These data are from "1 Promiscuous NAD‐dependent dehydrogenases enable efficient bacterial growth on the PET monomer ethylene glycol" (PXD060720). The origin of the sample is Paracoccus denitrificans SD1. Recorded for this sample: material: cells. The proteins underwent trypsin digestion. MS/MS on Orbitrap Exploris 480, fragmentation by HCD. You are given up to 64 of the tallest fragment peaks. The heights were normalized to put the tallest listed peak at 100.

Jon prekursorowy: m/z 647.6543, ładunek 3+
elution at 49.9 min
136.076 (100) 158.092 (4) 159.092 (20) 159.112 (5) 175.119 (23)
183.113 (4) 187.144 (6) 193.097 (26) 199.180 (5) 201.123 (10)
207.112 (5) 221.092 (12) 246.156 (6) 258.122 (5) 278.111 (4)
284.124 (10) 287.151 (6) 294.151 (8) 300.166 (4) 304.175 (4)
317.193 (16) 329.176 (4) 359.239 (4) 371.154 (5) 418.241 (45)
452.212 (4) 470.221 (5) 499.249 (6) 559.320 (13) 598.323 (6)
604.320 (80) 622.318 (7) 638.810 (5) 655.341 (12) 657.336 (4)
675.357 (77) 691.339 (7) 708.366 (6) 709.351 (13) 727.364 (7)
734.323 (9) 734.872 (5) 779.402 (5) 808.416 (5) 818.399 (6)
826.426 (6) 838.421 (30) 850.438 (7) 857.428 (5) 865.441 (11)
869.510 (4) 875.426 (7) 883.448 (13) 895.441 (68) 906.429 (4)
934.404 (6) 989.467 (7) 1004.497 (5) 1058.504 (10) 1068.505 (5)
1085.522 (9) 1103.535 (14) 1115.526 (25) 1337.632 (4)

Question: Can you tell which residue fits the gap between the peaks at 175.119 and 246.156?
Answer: The difference is 71.037, which corresponds to alanine (A), residue mass 71.037.

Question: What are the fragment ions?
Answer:
175.119 → y1
246.156 → y2
317.193 → y3
418.241 → y4
604.320 → y5
675.357 → y6
838.421 → y7
895.441 → y8
1058.504 → y9
1115.526 → y10
727.364 → b7
826.426 → b8
883.448 → b9
1103.535 → b11
1337.632 → b13
158.092 → y1-NH3
300.166 → y3-NH3
294.151 → y5-NH3(2+)
329.176 → y6-H2O(2+)
622.318 → b6-H2O
709.351 → b7-H2O
808.416 → b8-H2O
865.441 → b9-H2O
1085.522 → b11-H2O
201.123 → a2
193.097 → int(GY-CO)
221.092 → int(GY)
258.122 → int(AW)
278.111 → int(GYG)
284.124 → int(PGE)
371.154 → int(PGES)
470.221 → int(PGESV)
136.076 → imm. Y
159.092 → imm. W

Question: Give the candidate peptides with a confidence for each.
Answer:
- EVKPGESVGYGYAWTAAR 0.99